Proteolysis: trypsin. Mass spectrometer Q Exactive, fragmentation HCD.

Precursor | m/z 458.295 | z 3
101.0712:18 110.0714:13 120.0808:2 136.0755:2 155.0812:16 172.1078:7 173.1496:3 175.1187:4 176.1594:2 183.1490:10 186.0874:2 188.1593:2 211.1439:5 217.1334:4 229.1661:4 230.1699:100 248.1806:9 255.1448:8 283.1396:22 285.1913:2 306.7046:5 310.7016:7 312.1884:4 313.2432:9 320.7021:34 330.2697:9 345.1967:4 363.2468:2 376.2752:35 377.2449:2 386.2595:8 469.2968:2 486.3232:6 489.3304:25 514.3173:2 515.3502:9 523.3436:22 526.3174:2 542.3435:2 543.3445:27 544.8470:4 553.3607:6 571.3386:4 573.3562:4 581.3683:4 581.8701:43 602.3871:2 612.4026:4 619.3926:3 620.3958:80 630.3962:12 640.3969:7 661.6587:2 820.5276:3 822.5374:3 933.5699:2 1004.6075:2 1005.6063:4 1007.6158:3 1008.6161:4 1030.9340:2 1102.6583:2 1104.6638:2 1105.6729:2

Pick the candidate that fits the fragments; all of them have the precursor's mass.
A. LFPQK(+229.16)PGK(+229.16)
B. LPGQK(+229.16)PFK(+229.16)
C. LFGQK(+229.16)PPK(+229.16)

(B)
The number of matched b and y ions is 2 for A, 10 for B and 2 for C.

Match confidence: 99%
Fragment ions:
| m/z | ion |
|---|---|
| 101.0712 | Q immonium |
| 120.0808 | F immonium |
| 183.1490 | a2 |
| 211.1439 | b2 |
| 230.1699 | whole tag |
| 283.1396 | internal PGQ |
| 310.7016 | y3++ |
| 376.2752 | y1 |
| 377.2449 | b5++ |
| 489.3304 | y4++ |
| 523.3436 | y2 |
| 543.3445 | internal GQK(+229.16) |
| 544.8470 | y5-NH3++ |
| 553.3607 | y5++ |
| 573.3562 | y6-NH3++ |
| 581.8701 | y6++ |
| 602.3871 | y3-H2O |
| 620.3958 | y3 |
| 630.3962 | y7++ |
| 640.3969 | internal PGQK(+229.16) |